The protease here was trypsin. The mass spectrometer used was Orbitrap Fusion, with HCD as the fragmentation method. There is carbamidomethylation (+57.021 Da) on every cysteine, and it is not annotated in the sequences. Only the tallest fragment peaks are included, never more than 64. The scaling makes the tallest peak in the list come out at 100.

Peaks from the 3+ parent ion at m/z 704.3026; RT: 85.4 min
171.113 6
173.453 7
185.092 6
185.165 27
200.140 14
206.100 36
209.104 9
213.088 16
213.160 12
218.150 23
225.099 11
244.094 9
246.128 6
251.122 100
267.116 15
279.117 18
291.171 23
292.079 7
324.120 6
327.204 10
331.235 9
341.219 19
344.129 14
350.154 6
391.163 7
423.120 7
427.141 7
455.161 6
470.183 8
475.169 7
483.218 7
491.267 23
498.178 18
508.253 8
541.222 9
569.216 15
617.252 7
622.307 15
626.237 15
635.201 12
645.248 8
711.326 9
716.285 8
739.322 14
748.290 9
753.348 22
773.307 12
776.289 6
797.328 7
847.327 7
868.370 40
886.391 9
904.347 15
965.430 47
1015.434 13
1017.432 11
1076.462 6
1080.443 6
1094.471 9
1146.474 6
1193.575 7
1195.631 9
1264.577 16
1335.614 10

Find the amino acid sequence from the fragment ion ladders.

The precursor is at m/z 704.3026, its charge is 3+, and its neutral mass is 2109.886 Da.

y ions: C-terminus first, starting mass water plus a proton (19.018):
y2 218.150: +199.132 = tentatively A + K, order unknown
y3 331.235: +113.085 = L/I
y4 491.267: +160.032 = C(+57.02)
y5 622.307: +131.040 = M
y6 753.348: +131.041 = M
y7 868.370: +115.022 = D
y8 965.430: +97.060 = P
y9 1094.471: +129.041 = E
y11 1264.577: +170.106 = tentatively A + V, or G + L/I, order unknown
y12 1335.614: +71.037 = A
Mass difference, last y ion to MH+: 775.28 = a stretch of undetermined residues

Here is the b series, read from the N-terminus and starting from a proton (1.007):
b2 279.117: +278.110 = tentatively D + Y, or F + M, order unknown
b3 350.154: +71.037 = A
b? 776.289: +426.135 = a stretch of undetermined residues
b? 847.327: +71.038 = A
b? 904.347: +57.020 = G
b? 1017.432: +113.085 = L/I
b? 1146.474: +129.042 = E

Result: <278.110>A<426.135>AGLEPDMMCL<199.132>, incomplete where a mass is shown. Mass does not tell L from I, so L stands for either.

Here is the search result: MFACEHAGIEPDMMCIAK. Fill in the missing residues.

278.110: MF, 278.109 by calculation
426.135: C[Carbamidomethyl]EH, 426.132 by calculation
199.132: AK, 199.132 by calculation
Its calculated mass is 2109.881 Da, and the precursor gives 2109.886.

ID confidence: 99%
Assignments:
218.150,y2
331.235,y3
491.267,y4
622.307,y5
753.348,y6
868.370,y7
965.430,y8
483.218,y8^2+
1094.471,y9
1264.577,y11
1335.614,y12
279.117,b2
350.154,b3
776.289,b6
847.327,b7
904.347,b8
1017.432,b9
1146.474,b10
200.140,y2-H2O
1076.462,y9-H2O
251.122,a2
748.290,a6
171.113,int(GI)
185.092,int(PD-CO)
209.104,int(HA)
213.088,int(PD)
292.079,int(MC)
344.129,int(PDM)
423.120,int(MMC)
427.141,int(CEH)
475.169,int(PDMM)
498.178,int(ACEH)
635.201,int(PDMMC)